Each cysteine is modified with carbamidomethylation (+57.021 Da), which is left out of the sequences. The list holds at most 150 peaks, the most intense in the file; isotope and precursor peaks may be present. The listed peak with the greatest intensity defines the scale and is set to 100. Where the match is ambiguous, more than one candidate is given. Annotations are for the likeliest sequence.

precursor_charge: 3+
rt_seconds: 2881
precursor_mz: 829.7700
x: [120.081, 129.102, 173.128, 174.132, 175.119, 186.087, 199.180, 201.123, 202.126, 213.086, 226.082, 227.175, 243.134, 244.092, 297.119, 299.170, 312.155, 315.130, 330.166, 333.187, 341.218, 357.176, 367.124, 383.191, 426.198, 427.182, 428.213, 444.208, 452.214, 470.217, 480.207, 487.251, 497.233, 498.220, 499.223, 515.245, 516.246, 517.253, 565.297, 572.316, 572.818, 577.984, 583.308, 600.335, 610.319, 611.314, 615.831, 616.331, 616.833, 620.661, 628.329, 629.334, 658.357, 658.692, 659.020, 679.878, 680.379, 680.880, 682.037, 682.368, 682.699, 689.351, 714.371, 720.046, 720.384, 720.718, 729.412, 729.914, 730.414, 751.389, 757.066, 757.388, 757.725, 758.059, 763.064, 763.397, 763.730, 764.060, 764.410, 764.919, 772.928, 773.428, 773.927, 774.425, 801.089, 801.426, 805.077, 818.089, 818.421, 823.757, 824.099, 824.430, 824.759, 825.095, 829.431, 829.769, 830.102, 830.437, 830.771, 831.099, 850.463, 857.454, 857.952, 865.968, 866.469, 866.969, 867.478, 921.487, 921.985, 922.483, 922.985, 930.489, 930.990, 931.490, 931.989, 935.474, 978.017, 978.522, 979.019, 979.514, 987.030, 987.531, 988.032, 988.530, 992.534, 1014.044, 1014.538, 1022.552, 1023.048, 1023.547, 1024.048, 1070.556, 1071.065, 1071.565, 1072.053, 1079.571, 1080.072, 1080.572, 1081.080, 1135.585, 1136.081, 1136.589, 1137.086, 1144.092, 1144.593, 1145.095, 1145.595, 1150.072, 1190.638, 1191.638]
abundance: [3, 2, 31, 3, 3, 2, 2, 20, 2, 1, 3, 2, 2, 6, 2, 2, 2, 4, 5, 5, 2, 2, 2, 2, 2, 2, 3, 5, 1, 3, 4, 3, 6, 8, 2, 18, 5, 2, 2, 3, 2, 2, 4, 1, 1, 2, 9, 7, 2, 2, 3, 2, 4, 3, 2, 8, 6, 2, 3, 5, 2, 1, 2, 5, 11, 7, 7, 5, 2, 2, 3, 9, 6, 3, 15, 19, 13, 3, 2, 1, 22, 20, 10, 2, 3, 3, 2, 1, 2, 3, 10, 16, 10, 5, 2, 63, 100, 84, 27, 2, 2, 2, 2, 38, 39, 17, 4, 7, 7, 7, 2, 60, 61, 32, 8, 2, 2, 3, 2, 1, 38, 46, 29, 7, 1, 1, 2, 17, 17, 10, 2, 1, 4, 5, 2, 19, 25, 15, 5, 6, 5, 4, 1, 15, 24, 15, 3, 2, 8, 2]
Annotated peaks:
y1 +R 175.119
y3 +SA 333.187
y6 +NLE 689.351
y10++ 572.316
y11++ +S 615.831
y12++ +K 679.878
y13++ +V 729.412
y14++ +S 772.928
y15++ +W 865.968
y16++ +E 930.489
y17++ +I 987.030
y18++ +A 1022.552
y19++ +N 1079.571
y19+++ 720.046
y20++ +E 1144.092
y20+++ 763.064
b2 +SL 201.123
b3 +E 330.166
b4 +N 444.208
b5 +A 515.245
b6 +I 628.329
y14-NH3++ 764.410
y15-NH3++ 857.454
y16-H2O++ 921.487
y17-H2O++ 978.017
y17-NH3++ 978.522
y18-NH3++ 1014.044
y19-H2O++ 1070.556
y19-NH3++ 1071.065
y20-NH3++ 1135.585
b3-H2O 312.155
b4-H2O 426.198
b4-NH3 427.182
b5-H2O 497.233
b5-NH3 498.220
b6-H2O 610.319
a2 173.128
a5 487.251
a6 600.335
parent-H2O+++ 823.757
parent-NH3+++ 824.099
parent+++ 829.769
internal NA 186.087
internal EN-H2O 226.082
internal LE 243.134
internal EN 244.092
internal ENA-H2O 297.119
internal NAI 299.170
internal ENA 315.130
internal LEN 357.176
internal LENA 428.213
internal IEWS 516.246
a2 iso1 174.132
b2 iso1 202.126
b5-NH3 iso1 499.223
internal IEWS iso1 517.253
y10++ iso1 572.818
y11++ iso1 616.331
y11++ iso2 616.833
b6 iso1 629.334
y12++ iso1 680.379
y12++ iso2 680.880
y19+++ iso1 720.384
y19+++ iso2 720.718
y13++ iso1 729.914
y13++ iso2 730.414
y20+++ iso1 763.397
y20+++ iso2 763.730
y20+++ iso3 764.060
y14-NH3++ iso1 764.919
y14++ iso1 773.428
y14++ iso2 773.927
y14++ iso3 774.425
parent-NH3+++ iso1 824.430
parent-NH3+++ iso2 824.759
parent-NH3+++ iso3 825.095
parent+++ iso1 830.102
parent+++ iso2 830.437
parent+++ iso3 830.771
y15-NH3++ iso1 857.952
y15++ iso1 866.469
y15++ iso2 866.969
y16-H2O++ iso1 921.985
y16-H2O++ iso2 922.483
y16-H2O++ iso3 922.985
y16++ iso1 930.990
y16++ iso2 931.490
y16++ iso3 931.989
y17-NH3++ iso1 979.019
y17-NH3++ iso2 979.514
y17++ iso1 987.531
y17++ iso2 988.032
y17++ iso3 988.530
y18-NH3++ iso1 1014.538
y18++ iso1 1023.048
y18++ iso2 1023.547
y18++ iso3 1024.048
y19-NH3++ iso1 1071.565
y19++ iso1 1080.072
y19++ iso2 1080.572
y19++ iso3 1081.080
y20-NH3++ iso1 1136.081
y20-NH3++ iso2 1136.589
y20-NH3++ iso3 1137.086
y20++ iso1 1144.593
y20++ iso2 1145.095
y20++ iso3 1145.595
Top hit: SLENAIEWSVKSGQIRNLESAR [confident]
Modified residues: none | Matched intensity: 92% | Species: Homo sapiens | Stretches of unproven order: S1-L2, G13-R16, N17-E19, S20-A21

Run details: Species sampled: Homo sapiens. Enzyme: trypsin. Note that fragmentation was by HCD.